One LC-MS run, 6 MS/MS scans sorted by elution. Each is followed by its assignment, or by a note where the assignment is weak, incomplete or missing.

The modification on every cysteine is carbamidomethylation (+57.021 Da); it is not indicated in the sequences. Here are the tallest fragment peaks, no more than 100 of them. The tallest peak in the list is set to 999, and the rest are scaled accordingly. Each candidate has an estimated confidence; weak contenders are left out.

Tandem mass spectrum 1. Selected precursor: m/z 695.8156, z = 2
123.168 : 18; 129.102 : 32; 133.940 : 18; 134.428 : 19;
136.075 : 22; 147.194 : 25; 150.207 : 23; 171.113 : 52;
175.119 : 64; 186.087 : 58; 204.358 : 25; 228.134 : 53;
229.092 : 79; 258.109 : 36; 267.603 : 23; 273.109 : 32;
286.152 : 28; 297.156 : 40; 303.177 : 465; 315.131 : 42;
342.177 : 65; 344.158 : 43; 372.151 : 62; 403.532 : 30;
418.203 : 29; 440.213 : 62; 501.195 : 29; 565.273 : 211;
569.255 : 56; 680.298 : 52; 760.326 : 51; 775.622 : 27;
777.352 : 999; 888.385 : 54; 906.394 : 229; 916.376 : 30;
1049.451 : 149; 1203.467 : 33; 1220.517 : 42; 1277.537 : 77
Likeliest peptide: LGGNE(me)EPDFDQR [high]
Mass error: +0.4 ppm
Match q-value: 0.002
Labelled peaks: 171.113 b2+, 175.119 y1+, 228.134 b3+, 229.092 internal GGN, 258.109 internal NE(me), 273.109 internal E(me)E, 286.152 y2-NH3+, 303.177 y2+, 315.131 internal GNE(me), 342.177 b4+, 372.151 internal GGNE(me), 418.203 y3+, 565.273 y4+, 680.298 y5+, 760.326 y6-NH3+, 777.352 y6+, 888.385 y7-H2O+, 906.394 y7+, 1049.451 y8+, 1220.517 y10+, 1277.537 y11+

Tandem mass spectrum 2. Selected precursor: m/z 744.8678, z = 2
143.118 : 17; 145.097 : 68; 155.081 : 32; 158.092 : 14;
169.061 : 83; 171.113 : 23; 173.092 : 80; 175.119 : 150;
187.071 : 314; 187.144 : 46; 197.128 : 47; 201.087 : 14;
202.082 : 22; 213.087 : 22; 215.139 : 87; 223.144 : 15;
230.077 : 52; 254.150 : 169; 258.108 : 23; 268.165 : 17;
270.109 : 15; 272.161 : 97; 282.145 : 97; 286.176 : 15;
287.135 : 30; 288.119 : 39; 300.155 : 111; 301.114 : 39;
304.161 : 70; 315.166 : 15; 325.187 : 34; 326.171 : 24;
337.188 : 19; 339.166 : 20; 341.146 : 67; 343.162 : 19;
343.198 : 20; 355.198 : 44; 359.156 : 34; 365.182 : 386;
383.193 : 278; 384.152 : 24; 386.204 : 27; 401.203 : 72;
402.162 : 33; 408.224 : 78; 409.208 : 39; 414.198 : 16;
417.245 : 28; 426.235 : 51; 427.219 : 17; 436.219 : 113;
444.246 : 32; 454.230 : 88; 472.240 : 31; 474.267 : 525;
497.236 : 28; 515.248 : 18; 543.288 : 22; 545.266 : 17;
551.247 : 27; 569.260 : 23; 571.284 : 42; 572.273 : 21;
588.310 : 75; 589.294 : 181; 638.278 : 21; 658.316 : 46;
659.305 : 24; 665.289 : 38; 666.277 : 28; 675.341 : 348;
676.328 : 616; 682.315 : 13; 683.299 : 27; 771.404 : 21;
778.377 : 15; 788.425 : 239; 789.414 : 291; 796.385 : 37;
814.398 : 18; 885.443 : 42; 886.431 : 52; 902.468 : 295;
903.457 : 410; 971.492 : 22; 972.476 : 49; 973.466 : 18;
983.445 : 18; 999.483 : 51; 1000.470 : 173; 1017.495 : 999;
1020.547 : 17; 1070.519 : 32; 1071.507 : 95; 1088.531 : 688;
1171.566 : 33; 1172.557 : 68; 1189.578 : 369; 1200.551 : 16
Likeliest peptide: EGLTANNISN(deam)GIER [very high]
Mass error: -0.4 ppm
Labelled peaks: 143.118 internal GL-CO, 145.097 internal TA-CO, 155.081 internal TA-H2O, 158.092 y1-NH3+, 169.061 b2-H2O+, 171.113 internal GL, 173.092 internal TA, 175.119 y1+, 187.071 b2+, 187.144 internal LT-CO, 197.128 internal LT-H2O, 215.139 internal LT, 268.165 internal LTA-H2O, 272.161 a3+, 282.145 b3-H2O+, 286.176 internal LTA, 287.135 y2-NH3+, 300.155 b3+, 304.161 y2+, 315.166 internal NIS, 343.198 internal GLTA, 383.193 b4-H2O+, 386.204 y7-H2O++, 401.203 b4+, 417.245 y3+, 444.246 a5+, 454.230 b5-H2O+, 472.240 b5+, 474.267 y4+, 569.260 b6-NH3+, 571.284 y5-H2O+, 572.273 y5-NH3+, 589.294 y5+, 658.316 y6-H2O+, 659.305 y6-NH3+, 676.328 y6+, 682.315 b7-H2O+, 683.299 b7-NH3+, 771.404 y7-H2O+, 789.414 y7+, 796.385 b8-NH3+, 885.443 y8-H2O+, 886.431 y8-NH3+, 903.457 y8+, 999.483 y9-H2O+, 1000.470 y9-NH3+, 1017.495 y9+, 1070.519 y10-H2O+, 1071.507 y10-NH3+, 1088.531 y10+, 1171.566 y11-H2O+, 1172.557 y11-NH3+, 1189.578 y11+

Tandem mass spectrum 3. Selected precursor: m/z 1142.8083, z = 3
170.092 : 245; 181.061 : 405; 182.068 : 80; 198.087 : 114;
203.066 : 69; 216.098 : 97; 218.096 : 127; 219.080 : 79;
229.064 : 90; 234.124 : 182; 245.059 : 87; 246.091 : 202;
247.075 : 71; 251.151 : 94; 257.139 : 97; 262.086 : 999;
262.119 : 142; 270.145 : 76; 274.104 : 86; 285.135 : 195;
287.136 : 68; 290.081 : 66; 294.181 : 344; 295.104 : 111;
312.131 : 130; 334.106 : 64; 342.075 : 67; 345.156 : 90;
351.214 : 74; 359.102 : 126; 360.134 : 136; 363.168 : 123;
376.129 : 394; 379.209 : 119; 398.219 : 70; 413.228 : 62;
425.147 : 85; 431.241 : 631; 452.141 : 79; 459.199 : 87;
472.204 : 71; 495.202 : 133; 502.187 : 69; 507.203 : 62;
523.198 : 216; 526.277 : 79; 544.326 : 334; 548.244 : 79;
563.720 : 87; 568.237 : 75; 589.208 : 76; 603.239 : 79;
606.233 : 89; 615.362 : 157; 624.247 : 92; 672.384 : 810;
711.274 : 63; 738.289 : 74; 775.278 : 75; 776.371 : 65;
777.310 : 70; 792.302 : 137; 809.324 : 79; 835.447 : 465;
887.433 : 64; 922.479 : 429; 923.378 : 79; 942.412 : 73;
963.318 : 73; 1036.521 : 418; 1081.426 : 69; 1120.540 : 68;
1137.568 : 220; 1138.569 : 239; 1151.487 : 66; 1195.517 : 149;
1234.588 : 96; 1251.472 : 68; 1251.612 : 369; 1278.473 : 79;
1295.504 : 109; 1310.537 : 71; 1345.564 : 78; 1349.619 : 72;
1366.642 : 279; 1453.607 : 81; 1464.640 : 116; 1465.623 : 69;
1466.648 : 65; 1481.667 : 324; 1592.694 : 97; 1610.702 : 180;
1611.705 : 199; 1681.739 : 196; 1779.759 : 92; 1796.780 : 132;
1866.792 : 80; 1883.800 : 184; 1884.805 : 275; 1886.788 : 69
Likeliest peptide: NM(ox)NFTNANN(deam)SSTVMSDAEDDNTNSYGALHFK [moderate] / NM(ox)NFTNAN(deam)NSSTVMSDAEDDNTNSYGALHFK [very low]
Labelled peaks for the first candidate: 198.087 b2-CH4SO+, 203.066 internal N(deam)S, 216.098 internal TN, 219.080 internal MS, 234.124 internal NF-CO, 245.059 b2-NH3+, 251.151 internal LH, 257.139 internal HF-CO, 262.086 b2+, 262.119 internal NF, 274.104 internal SDA, 285.135 internal HF, 287.136 internal TNA, 294.181 y2+, 312.131 b3-CH4SO+, 334.106 internal MSD, 345.156 internal NFT-H2O, 359.102 b3-NH3+, 363.168 internal NFT, 376.129 b3+, 379.209 internal GALH, 398.219 internal LHF, 413.228 y3-H2O+, 431.241 y3+, 459.199 b4-CH4SO+, 495.202 a4+, 523.198 b4+, 544.326 y4+, 606.233 b5-H2O+, 615.362 y5+, 624.247 b5+, 672.384 y6+, 738.289 b6+, 792.302 b7-NH3+, 809.324 b7+, 835.447 y7+, 922.479 y8+, 942.412 y17++, 1036.521 y9+, 1120.540 y10-NH3+, 1137.568 y10+, 1138.569 y10+ isotope, 1234.588 y11-NH3+, 1251.612 y11+, 1295.504 b12-H2O+, 1349.619 y12-NH3+, 1366.642 y12+, 1464.640 y13-NH3+, 1481.667 y13+, 1592.694 y14-H2O+, 1610.702 y14+, 1611.705 y14+ isotope, 1681.739 y15+, 1779.759 y16-NH3+, 1796.780 y16+, 1866.792 y17-NH3+, 1883.800 y17+, 1884.805 y17+ isotope

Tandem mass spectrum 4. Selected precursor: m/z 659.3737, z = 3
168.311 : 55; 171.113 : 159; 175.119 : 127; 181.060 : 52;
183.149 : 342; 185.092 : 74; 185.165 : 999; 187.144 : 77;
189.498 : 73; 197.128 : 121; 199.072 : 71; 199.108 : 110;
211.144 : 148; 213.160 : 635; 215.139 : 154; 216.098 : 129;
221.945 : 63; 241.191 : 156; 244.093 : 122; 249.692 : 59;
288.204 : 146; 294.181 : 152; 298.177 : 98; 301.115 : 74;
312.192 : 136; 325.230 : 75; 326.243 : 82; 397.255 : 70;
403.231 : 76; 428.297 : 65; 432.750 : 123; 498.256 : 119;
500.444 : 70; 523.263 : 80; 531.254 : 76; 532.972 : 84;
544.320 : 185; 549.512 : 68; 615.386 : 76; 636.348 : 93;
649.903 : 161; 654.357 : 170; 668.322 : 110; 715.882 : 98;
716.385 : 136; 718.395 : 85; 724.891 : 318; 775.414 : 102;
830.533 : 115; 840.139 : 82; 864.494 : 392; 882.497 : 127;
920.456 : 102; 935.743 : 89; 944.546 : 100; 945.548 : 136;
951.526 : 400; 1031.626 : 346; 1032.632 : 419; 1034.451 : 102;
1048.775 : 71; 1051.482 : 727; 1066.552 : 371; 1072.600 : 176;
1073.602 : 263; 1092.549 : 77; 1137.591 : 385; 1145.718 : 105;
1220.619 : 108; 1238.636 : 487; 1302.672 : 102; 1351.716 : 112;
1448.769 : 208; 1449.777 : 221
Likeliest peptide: IVLTTPLTADSPINE(me)HLK [high]
Mass error: +0.1 ppm
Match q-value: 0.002
Labelled peaks: 171.113 internal TP-CO, 183.149 internal PL-CO, 185.092 internal SP, 185.165 a2+, 187.144 internal LT-CO, 197.128 internal LT-H2O, 199.108 internal TP, 211.144 internal PL, 213.160 b2+, 215.139 internal LT, 294.181 internal TPL-H2O, 298.177 internal SPI, 312.192 internal TPL, 326.243 b3+, 397.255 y3+, 432.750 y7++, 498.256 internal PLTAD, 636.348 y5-H2O+, 654.357 y5+, 715.882 y13-H2O++, 716.385 y13-H2O++ isotope, 724.891 y13++, 775.414 y14++, 864.494 y7+, 951.526 y8+, 1066.552 y9+, 1137.591 y10+, 1220.619 y11-H2O+, 1238.636 y11+, 1351.716 y12+, 1448.769 y13+, 1449.777 y13+ isotope

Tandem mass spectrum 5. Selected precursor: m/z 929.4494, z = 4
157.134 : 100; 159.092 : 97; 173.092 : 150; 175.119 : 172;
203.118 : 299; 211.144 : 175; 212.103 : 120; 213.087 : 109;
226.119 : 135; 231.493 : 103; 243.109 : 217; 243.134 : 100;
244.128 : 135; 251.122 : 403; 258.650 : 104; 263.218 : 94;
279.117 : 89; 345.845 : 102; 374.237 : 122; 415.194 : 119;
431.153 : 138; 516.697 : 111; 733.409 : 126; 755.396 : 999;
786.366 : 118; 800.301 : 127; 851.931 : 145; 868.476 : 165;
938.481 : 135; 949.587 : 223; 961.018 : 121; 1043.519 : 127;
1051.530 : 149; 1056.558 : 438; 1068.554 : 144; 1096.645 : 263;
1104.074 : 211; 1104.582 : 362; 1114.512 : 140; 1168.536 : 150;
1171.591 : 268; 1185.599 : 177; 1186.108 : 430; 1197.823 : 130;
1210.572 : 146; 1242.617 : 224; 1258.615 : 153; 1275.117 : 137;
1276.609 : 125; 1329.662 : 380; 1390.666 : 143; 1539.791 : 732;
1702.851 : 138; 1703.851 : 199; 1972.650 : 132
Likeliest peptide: FMAEM(ox)KPNSVAVFNSNDIYPISADSTLPFAQHR via the M+1 peak [moderate] / FMAEMKP(ox)NSVAVFNSNDIYPISADSTLPFAQHR via the M+1 peak [very low]
Labelled peaks for the first candidate: 175.119 y1+, 251.122 a2+, 279.117 b2+, 431.153 internal NSND, 755.396 y6+, 851.931 y15++, 868.476 y7+, 1056.558 y9+, 1171.591 y10+, 1242.617 y11+, 1329.662 y12+, 1539.791 y14+, 1702.851 y15+, 1703.851 y15+ isotope

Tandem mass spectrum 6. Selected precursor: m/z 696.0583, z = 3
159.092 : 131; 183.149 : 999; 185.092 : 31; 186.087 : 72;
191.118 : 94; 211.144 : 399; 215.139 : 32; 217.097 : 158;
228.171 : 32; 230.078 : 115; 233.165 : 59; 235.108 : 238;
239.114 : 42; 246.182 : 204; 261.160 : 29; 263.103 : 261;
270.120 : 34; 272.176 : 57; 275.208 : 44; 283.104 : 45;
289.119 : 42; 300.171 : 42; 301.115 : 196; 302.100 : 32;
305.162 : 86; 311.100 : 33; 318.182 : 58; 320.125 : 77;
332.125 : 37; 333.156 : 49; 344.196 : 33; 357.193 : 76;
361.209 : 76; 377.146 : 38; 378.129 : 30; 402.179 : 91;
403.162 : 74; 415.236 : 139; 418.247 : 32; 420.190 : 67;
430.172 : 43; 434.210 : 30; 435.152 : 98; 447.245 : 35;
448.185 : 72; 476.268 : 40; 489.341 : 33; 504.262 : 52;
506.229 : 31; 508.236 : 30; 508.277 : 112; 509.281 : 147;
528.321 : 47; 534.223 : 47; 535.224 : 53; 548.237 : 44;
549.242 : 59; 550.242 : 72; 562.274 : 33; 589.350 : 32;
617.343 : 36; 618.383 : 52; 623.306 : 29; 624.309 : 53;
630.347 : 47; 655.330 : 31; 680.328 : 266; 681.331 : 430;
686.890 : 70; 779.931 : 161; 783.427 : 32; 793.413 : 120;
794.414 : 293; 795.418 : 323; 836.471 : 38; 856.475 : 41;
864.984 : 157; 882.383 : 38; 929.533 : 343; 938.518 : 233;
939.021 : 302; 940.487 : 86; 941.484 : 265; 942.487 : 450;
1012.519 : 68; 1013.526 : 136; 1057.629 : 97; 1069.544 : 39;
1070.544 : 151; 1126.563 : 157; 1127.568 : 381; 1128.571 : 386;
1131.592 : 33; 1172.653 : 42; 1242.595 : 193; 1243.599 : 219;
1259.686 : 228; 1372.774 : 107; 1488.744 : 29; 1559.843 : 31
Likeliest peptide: (+26)-ALFGIWLSDKPVDETLKK [moderate]
Labelled peaks: 159.092 W immonium, 183.149 a2+, 211.144 b2+, 275.208 y2+, 318.182 internal LFG, 357.193 internal GIW, 415.236 b4+, 489.341 y4+, 504.262 internal FGIW, 528.321 b5+, 618.383 y5+, 630.347 y11++, 655.330 internal PVDETL, 686.890 y12++, 779.931 y13++, 836.471 y14++, 856.475 y15-NH3++, 864.984 y15++, 929.533 y8+, 938.518 y16++, 939.021 y16++ isotope, 1057.629 y9+, 1172.653 y10+, 1259.686 y11+, 1372.774 y12+

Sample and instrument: The sample comes from Flavobacterium johnsoniae UW101. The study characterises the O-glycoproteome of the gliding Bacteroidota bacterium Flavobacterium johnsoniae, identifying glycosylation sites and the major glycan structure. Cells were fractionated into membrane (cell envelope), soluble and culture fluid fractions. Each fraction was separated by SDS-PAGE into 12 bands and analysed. Sample details: strain: UW101; extract: SDS-PAGE gel bands, trypsin digest. Digested with trypsin. Recorded on Orbitrap Fusion Lumos.